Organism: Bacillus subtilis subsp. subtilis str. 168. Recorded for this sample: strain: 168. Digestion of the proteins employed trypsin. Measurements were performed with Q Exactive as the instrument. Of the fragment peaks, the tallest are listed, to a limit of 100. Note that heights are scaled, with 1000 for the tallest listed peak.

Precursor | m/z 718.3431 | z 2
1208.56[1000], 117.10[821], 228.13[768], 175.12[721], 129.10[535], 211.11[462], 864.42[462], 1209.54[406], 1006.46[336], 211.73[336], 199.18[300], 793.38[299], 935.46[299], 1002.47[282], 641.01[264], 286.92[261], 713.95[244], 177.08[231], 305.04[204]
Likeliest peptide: RAMAVAQEQEM[+15.9949]R
Certainty: 0.80
Not ruled out: RAM[+15.9949]AVAQEQEMR [0.10]
The peaks do not settle the modification site.
Species: Bacillus subtilis | Measured neutral mass: 1434.672 Da
Annotated peaks under the best match: 175.12: y1, 1006.46: y8, 1208.56: y10